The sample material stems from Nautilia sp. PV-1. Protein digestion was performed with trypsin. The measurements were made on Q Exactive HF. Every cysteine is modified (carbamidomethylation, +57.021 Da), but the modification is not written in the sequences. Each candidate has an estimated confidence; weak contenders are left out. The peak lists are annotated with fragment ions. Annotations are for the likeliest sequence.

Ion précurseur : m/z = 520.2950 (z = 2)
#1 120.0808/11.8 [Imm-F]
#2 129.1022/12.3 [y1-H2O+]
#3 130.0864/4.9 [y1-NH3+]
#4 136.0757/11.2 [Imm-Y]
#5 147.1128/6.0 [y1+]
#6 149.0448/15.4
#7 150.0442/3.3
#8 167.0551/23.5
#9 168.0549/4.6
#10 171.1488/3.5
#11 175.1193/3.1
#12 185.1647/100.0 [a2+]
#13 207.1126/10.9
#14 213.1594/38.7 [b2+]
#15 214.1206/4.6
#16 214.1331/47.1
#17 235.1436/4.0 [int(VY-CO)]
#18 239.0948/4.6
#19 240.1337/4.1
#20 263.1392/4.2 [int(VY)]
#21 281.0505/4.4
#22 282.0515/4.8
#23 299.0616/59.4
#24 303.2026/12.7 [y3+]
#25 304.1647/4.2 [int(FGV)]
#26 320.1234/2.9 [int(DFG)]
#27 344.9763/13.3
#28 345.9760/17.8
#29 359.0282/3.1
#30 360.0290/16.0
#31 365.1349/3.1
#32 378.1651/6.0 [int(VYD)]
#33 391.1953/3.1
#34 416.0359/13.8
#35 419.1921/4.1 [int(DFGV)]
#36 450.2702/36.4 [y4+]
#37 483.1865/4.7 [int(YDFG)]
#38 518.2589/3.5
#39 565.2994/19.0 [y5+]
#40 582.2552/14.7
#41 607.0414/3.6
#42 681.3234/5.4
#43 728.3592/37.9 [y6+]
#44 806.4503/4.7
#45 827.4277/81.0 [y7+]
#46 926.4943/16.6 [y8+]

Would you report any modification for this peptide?
No.

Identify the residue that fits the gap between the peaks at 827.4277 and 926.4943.
Observed 99.0666, residue mass 99.0684, matched to valine (V).

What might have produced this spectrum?
1) IVVYDFGVK (0.99)